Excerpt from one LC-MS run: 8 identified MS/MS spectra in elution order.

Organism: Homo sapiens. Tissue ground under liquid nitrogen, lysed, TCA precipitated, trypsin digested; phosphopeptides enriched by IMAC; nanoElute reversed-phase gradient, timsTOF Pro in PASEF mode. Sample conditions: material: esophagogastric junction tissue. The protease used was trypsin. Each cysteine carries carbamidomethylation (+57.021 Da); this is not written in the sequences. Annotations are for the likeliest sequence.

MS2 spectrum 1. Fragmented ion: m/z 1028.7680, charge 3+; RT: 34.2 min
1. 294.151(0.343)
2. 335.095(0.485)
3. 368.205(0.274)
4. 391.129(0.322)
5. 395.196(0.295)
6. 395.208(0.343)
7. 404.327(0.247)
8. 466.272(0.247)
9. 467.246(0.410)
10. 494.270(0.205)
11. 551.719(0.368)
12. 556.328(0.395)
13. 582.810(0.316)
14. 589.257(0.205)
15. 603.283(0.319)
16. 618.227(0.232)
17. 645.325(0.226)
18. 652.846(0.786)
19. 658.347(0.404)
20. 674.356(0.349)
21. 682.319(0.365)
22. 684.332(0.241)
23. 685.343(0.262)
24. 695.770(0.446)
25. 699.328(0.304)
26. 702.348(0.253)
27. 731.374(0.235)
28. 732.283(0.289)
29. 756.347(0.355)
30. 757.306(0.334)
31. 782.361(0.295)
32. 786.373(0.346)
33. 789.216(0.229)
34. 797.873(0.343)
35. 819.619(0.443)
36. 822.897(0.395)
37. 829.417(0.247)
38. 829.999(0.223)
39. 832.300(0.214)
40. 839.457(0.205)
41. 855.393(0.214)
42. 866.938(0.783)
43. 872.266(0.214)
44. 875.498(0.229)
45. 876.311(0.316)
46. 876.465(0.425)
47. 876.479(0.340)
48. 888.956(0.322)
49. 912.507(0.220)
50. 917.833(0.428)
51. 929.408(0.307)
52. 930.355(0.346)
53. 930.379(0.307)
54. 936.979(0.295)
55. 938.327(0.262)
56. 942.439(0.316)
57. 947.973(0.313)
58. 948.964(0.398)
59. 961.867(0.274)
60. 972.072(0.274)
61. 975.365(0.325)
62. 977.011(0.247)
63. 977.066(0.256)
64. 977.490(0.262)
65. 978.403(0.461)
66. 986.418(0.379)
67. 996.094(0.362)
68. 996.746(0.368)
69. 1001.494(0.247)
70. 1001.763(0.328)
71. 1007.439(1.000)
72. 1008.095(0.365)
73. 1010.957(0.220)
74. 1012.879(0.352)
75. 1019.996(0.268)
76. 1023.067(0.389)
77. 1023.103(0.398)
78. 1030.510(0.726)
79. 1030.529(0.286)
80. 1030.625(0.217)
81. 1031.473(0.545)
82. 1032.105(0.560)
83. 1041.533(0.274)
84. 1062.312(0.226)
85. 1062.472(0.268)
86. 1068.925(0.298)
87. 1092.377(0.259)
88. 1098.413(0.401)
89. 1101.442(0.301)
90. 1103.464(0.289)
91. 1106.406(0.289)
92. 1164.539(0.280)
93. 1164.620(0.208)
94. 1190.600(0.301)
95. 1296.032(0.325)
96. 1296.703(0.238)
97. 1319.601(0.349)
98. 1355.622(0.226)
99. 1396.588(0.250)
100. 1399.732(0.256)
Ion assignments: b3 at 294.151, b4 at 395.208, b5 at 494.270, y11++ at 652.846, b12++ at 695.770, b16-NH3++ at 917.833, b17++ at 961.867, p-NH3+++ at 1023.103, b10 at 1101.442, y21++ at 1296.032
Possible identities: {"VGHTVGM[Oxidation]DCQECTCEAATWTLTCRPK": "90%"}
Calculated monoisotopic mass: 3083.3028 Da
Precursor mass error: -6.7 ppm
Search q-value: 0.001
Source protein: Mucin-5AC (MUC5AC, P98088)
Protein's organism: Homo sapiens

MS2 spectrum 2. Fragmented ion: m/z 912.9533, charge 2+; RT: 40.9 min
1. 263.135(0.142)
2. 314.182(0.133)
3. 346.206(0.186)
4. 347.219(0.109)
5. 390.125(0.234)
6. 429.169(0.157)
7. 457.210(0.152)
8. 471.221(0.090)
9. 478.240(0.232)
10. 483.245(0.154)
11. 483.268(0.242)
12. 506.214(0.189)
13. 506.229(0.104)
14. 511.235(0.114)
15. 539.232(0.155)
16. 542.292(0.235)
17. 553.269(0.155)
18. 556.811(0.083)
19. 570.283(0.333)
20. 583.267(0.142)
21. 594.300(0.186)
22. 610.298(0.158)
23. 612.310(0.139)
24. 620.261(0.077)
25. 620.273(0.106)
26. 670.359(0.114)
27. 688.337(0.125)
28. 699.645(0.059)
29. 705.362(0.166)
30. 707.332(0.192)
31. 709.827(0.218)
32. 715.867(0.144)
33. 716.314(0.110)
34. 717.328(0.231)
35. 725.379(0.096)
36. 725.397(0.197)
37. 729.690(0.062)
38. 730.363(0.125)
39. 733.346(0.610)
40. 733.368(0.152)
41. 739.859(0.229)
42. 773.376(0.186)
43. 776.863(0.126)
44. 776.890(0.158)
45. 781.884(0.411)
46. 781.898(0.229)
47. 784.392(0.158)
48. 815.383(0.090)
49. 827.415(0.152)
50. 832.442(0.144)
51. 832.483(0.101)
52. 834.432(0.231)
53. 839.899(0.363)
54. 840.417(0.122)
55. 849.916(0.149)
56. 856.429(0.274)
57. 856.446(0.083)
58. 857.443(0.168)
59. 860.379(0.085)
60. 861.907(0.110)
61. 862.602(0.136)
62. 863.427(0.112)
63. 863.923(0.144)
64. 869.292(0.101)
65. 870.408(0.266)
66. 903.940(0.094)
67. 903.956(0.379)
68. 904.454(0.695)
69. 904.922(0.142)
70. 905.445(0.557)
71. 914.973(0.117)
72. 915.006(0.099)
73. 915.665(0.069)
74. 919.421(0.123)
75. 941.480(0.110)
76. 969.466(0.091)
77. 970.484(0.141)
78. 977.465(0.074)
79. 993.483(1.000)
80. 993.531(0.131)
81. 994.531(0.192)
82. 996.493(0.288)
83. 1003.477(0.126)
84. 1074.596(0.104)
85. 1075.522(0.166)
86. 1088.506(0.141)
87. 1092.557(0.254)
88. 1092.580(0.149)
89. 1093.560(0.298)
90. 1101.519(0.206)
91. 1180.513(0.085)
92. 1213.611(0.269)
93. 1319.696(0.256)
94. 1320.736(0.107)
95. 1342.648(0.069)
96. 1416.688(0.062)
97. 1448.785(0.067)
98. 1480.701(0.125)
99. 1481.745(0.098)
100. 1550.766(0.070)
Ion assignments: b2 at 263.135, y3 at 346.206, internal-NENL at 471.221, y4 at 483.268, b4 at 506.229, internal-HMIE at 511.235, y5-H2O at 594.300, y5 at 612.310, b5 at 620.273, a6 at 705.362, y12-H2O++ at 715.867, b6-NH3 at 716.314, y6 at 725.397, b6 at 733.346, y13-NH3++ at 773.376, y13++ at 781.884, b7-NH3 at 815.383, b14++ at 839.899, y7 at 856.429, y14++ at 863.427, y14++ 13C at 863.923, p-H2O++ at 903.956, p-NH3++ at 904.454, a8 at 941.480, b8 at 969.466, y8 at 993.483, y9-NH3 at 1075.522, y9 at 1092.557, y9 13C at 1093.560, b10 at 1213.611, y11 at 1319.696, b11 at 1342.648, b13 at 1550.766
Possible identities: {"VYNENLVHMIEHAQK": "99%"}
Calculated monoisotopic mass: 1823.8989 Da
Precursor mass error: -3.7 ppm
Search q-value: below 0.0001
Source protein: Pre-mRNA-splicing factor SPF27 (BCAS2, O75934)
Protein's organism: Homo sapiens

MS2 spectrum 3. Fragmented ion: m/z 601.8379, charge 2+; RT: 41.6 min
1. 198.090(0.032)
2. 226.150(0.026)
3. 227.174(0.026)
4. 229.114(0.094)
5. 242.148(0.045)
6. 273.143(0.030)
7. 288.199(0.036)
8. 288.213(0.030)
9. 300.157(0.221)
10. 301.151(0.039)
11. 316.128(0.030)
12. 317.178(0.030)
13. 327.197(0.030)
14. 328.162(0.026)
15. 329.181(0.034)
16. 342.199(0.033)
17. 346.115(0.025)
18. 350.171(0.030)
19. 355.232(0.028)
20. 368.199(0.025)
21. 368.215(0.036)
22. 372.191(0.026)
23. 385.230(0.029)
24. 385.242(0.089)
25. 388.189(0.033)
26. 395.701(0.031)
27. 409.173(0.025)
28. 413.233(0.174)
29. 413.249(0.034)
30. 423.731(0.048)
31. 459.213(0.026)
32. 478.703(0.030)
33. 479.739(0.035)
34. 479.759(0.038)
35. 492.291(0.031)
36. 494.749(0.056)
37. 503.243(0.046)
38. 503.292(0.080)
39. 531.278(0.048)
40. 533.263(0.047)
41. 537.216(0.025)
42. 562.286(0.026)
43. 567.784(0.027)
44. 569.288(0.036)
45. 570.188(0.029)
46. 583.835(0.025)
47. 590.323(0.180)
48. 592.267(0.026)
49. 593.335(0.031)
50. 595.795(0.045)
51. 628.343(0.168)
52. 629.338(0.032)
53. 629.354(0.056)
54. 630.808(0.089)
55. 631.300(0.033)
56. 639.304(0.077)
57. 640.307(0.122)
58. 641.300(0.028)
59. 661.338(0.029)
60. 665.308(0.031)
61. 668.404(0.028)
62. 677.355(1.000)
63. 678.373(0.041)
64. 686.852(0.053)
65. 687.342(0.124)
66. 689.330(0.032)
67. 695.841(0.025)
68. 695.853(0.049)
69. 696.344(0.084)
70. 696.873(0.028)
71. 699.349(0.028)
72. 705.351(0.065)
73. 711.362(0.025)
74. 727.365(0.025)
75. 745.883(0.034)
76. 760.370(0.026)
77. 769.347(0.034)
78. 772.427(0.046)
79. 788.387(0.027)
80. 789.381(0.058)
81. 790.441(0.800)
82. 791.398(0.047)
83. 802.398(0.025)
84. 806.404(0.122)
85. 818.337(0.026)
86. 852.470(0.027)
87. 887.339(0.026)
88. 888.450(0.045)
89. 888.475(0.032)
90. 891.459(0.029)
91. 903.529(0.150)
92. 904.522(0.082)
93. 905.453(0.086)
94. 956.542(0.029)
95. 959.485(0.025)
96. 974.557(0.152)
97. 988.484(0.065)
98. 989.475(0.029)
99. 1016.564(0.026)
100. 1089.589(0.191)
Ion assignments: internal-LL at 227.174, b2 at 229.114, internal-QI at 242.148, y2 at 288.199, b3 at 300.157, internal-SQI at 329.181, a4 at 385.242, b4 at 413.233, y4 at 503.292, y5 at 590.323, p-NH3++ at 593.335, y6 at 677.355, y7-H2O at 772.427, y7 at 790.441, y8 at 903.529, y9-H2O at 956.542, y9 at 974.557, y10 at 1089.589
Possible identities: {"IDALLSSSQIR": "99%"}
Calculated monoisotopic mass: 1201.6667 Da
Precursor mass error: -4.5 ppm
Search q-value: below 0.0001
Source protein: Spermatogenesis-defective protein 39 homolog (VIPAS39, Q9H9C1)
Protein's organism: Homo sapiens

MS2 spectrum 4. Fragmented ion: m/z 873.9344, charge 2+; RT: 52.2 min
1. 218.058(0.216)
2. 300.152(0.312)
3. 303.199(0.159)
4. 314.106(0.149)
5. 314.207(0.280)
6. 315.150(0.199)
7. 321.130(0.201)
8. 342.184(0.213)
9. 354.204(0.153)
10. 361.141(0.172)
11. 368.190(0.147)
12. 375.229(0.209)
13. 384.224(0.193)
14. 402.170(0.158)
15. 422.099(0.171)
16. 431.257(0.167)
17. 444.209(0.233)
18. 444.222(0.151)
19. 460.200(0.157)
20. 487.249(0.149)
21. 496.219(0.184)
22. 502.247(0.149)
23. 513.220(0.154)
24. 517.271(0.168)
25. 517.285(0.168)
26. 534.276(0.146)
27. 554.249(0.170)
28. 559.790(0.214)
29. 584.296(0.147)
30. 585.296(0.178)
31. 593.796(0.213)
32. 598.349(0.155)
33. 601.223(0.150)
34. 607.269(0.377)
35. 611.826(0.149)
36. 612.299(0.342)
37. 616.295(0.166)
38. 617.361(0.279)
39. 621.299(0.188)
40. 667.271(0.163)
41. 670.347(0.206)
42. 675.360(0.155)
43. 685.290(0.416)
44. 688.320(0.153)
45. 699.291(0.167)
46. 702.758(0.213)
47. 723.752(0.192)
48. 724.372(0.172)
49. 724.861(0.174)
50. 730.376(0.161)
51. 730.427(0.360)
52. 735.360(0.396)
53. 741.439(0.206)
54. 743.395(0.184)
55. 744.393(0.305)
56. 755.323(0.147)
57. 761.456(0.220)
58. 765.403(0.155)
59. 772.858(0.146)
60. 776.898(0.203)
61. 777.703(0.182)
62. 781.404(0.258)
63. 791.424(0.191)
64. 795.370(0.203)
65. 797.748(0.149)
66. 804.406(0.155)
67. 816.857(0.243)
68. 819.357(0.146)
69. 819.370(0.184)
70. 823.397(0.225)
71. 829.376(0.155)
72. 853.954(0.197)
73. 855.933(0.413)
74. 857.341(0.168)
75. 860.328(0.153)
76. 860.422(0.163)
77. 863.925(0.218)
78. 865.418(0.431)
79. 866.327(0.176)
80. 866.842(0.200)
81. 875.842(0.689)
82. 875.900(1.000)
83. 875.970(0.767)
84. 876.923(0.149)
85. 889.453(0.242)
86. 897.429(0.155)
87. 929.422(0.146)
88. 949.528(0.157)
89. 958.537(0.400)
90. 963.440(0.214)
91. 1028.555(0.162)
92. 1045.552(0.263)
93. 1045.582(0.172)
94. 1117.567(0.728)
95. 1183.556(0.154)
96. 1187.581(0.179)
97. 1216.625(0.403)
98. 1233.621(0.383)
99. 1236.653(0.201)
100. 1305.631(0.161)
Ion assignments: b3 at 300.152, y3 at 303.199, y4 at 431.257, b5 at 444.209, b6-H2O at 513.220, b7-H2O at 612.299, y14++ at 724.372, b8 at 743.395, p-NH3++ at 865.418, y8 at 889.453, y10 at 1117.567, y11 at 1216.625
Possible identities: {"ADLSGSVLDCANLQGVK": "99%"}
Calculated monoisotopic mass: 1745.8618 Da
Precursor mass error: -4.3 ppm
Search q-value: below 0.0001
Source protein: BTB/POZ domain-containing protein KCTD9 (KCTD9, Q7L273)
Protein's organism: Homo sapiens

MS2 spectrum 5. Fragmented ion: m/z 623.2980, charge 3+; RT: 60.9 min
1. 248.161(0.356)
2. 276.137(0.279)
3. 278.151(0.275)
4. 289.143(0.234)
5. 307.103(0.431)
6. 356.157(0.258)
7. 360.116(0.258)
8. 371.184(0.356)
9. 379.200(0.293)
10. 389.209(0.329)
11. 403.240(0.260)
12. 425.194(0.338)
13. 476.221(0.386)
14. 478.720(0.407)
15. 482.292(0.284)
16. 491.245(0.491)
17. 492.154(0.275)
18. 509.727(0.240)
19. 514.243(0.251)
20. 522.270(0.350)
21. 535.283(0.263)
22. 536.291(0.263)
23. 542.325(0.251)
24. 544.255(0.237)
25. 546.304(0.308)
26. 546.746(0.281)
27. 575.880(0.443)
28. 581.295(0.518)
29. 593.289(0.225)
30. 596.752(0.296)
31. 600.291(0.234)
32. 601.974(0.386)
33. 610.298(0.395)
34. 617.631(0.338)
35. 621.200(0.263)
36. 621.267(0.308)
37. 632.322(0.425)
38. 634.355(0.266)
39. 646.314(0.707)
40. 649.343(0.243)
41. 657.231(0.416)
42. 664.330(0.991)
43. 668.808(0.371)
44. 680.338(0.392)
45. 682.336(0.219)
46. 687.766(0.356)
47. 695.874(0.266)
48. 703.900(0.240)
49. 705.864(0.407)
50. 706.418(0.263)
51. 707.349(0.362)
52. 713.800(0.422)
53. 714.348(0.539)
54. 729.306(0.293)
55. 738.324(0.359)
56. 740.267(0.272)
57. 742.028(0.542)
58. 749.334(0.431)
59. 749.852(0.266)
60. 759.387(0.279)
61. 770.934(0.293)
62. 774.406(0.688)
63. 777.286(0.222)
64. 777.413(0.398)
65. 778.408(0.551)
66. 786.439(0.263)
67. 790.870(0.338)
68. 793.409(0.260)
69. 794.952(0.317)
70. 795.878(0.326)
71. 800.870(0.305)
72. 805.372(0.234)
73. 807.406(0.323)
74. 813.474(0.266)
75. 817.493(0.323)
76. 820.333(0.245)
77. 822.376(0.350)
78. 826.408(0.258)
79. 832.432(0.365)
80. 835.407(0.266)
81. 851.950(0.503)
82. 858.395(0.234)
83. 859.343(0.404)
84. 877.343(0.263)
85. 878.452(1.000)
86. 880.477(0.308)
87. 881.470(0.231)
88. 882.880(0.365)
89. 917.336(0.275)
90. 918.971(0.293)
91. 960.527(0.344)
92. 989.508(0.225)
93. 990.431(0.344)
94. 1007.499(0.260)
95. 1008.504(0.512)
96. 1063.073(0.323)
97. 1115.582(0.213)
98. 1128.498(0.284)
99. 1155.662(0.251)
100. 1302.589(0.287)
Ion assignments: y2 at 278.151, y7++ at 389.209, y5 at 535.283, p-NH3+++ at 617.631, y6-H2O at 646.314, y6 at 664.330, b6 at 714.348, y13++ at 749.334, y7-H2O at 759.387, y7 at 777.413, b14++ at 795.878, y8 at 878.452, y9-H2O at 989.508, b8 at 990.431, y9 at 1007.499
Possible identities: {"TIRPMDM[Oxidation]ETIEASVMK": "98%"}
Calculated monoisotopic mass: 1866.8889 Da
Precursor mass error: -9.0 ppm
Source protein: Pyruvate dehydrogenase E1 component subunit beta, mitochondrial (PDHB, P11177)
Protein's organism: Homo sapiens

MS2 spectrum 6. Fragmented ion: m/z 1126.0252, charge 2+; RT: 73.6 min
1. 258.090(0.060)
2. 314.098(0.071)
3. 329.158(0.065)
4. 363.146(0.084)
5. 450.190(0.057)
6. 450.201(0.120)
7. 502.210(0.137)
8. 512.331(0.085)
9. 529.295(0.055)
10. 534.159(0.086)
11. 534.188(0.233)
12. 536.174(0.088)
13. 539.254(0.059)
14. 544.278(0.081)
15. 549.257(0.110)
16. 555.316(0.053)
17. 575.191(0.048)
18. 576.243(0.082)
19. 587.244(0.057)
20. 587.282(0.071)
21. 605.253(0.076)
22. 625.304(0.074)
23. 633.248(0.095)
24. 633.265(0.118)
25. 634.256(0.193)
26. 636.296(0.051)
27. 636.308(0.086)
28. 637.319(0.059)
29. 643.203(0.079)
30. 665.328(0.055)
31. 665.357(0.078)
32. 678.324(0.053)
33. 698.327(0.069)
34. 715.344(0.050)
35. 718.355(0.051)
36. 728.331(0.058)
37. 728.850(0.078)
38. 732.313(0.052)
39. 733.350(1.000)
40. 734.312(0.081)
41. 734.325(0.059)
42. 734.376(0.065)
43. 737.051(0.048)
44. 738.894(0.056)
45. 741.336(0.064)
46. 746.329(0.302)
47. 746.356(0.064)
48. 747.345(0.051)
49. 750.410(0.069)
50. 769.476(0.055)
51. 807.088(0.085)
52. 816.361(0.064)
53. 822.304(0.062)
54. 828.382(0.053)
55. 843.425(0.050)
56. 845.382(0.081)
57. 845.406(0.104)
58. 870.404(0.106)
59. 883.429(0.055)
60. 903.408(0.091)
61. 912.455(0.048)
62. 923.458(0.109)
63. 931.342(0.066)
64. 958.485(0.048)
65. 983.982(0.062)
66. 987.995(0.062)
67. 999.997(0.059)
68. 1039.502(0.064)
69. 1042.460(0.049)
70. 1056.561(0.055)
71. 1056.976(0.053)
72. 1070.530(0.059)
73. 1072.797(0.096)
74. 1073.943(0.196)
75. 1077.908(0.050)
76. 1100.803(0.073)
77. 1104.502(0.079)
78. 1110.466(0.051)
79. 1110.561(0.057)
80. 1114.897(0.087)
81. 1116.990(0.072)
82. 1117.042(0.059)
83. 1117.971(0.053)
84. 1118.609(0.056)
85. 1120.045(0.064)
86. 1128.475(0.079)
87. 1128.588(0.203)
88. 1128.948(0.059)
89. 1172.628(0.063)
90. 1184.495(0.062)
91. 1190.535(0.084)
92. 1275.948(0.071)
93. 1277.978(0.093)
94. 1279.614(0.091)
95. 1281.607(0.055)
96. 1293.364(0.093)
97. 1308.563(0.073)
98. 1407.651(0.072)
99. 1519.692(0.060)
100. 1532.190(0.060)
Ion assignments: b3-H2O at 314.098, y4 at 450.201, b5 at 534.188, b6 at 633.248, y6 at 636.308, y7-H2O at 715.344, b7-H2O at 728.331, y7 at 733.350, b7 at 746.329, b8 at 845.406, p-H2O++ at 1117.042
Possible identities: {"DSEMAVIVQDTETVPSVMDGK": "90%"}
Calculated monoisotopic mass: 2250.0396 Da
Precursor mass error: -1.7 ppm
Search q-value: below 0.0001
Source protein: Phospholipase D1 (PLD1, Q13393)
Protein's organism: Homo sapiens

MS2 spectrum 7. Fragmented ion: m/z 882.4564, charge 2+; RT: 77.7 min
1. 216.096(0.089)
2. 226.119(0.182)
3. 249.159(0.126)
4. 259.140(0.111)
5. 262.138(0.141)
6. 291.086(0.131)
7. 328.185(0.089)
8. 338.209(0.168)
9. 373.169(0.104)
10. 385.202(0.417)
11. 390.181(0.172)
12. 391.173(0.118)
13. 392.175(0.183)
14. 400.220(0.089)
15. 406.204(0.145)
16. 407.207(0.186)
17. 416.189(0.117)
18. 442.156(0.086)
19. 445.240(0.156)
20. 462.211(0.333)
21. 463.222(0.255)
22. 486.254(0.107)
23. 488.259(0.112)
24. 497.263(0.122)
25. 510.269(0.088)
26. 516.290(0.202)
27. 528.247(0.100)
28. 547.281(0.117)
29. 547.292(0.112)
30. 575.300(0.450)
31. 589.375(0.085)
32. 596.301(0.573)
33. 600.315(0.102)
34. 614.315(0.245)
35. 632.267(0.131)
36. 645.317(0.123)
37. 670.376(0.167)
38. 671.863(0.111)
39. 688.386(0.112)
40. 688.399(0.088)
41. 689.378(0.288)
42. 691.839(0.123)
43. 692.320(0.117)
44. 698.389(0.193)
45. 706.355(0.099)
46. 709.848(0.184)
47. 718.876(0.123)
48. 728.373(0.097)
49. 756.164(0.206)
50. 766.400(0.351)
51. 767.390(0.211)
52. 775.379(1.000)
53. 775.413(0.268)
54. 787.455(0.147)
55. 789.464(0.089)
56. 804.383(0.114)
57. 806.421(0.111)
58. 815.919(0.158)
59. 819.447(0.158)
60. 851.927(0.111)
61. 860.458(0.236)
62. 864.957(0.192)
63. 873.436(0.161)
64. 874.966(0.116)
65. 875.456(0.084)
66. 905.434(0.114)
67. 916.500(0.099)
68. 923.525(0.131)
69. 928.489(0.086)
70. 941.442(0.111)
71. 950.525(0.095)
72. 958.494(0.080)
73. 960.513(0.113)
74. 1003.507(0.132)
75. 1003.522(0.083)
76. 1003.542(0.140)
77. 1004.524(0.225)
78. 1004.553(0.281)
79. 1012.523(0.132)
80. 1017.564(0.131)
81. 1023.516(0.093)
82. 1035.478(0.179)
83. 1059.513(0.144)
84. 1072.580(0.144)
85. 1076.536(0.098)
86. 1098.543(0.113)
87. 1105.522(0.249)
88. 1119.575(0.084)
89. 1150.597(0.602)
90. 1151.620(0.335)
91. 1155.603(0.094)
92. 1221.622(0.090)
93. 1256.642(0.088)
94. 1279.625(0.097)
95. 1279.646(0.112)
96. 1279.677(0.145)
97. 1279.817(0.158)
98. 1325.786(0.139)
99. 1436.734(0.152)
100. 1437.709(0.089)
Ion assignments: internal-GTG at 216.096, y2 at 262.138, b3 at 328.185, y3-H2O at 373.169, b4 at 385.202, y4 at 462.211, b5 at 486.254, y5 at 575.300, b7-H2O at 596.301, b7 at 614.315, y6-H2O at 670.376, y6 at 688.386, y14-H2O++ at 709.848, y14++ at 718.876, y15-H2O++ at 766.400, y15++ at 775.413, y7 at 787.455, p-H2O++ at 873.436, y8 at 916.500, y9 at 1003.522, b11 at 1076.536, y10 at 1150.597, y11 at 1221.622, y14 at 1436.734
Possible identities: {"DVLGTGAFSEVILAEDK": "99%"}
Calculated monoisotopic mass: 1762.8989 Da
Precursor mass error: -0.4 ppm
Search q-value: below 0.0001
Source protein: Calcium/calmodulin-dependent protein kinase type 1 (CAMK1, Q14012)
Protein's organism: Homo sapiens

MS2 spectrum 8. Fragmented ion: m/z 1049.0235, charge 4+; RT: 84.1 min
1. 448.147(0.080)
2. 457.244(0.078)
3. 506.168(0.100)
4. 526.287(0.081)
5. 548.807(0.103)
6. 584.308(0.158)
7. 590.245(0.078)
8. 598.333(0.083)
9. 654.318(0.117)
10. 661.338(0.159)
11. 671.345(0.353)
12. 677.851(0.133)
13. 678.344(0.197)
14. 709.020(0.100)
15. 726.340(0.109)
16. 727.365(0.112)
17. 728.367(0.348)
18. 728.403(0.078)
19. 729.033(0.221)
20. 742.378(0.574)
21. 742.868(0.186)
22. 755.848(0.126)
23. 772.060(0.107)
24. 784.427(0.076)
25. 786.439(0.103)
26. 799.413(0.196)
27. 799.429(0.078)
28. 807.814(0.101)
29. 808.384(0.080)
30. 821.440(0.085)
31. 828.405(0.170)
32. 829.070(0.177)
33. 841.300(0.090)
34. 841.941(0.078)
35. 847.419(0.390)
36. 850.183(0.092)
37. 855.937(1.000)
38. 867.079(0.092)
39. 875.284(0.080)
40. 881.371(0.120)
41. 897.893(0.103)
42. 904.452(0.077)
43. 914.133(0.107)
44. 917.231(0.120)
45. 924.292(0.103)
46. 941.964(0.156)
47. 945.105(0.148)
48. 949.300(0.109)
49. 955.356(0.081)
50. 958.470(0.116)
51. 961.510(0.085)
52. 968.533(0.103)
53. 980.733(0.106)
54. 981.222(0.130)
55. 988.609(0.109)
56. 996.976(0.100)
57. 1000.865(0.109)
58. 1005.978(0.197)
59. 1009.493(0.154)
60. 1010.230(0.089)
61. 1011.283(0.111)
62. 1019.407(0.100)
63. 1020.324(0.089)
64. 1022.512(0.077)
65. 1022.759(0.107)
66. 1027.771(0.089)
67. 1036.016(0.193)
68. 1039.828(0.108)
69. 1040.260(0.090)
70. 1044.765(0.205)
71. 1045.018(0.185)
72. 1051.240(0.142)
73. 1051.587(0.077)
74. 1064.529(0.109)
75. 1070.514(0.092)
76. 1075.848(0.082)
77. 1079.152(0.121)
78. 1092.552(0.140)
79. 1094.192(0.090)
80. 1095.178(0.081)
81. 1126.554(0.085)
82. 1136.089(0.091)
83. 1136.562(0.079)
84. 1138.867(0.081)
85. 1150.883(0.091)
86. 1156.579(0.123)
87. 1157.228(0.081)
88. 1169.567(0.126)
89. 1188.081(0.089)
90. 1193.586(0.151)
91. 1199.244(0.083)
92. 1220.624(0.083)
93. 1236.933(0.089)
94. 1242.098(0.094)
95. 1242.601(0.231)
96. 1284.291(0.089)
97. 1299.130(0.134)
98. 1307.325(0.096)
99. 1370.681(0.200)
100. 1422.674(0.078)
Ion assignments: b9++ at 548.807, y5 at 584.308, b5 at 598.333, y11++ at 654.318, y6 at 671.345, b11++ at 677.851, b6 at 727.365, b18+++ at 728.367, b12++ at 742.378, y7 at 784.427, y21+++ at 828.405, b14-NH3++ at 847.419, b14++ at 855.937, b15++ at 904.452, b8 at 968.533, y17-H2O++ at 996.976, y17++ at 1005.978, p-NH3++++ at 1044.765, p-NH3++++ 13C at 1045.018, y27+++ at 1075.848, b19++ at 1156.579, y20++ at 1193.586, y30+++ at 1199.244, b20++ at 1220.624, y31+++ at 1236.933, y21++ at 1242.098, y21++ 13C at 1242.601, y22++ at 1299.130
Possible identities: {"YLAHLEQLKEEELNPDFIEQVAEFCSYILSHSNVK": "99%"}
Calculated monoisotopic mass: 4192.0463 Da
Precursor mass error: +4.4 ppm
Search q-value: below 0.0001
Source protein: Guanylate-binding protein 2 (GBP2, P32456)
Protein's organism: Homo sapiens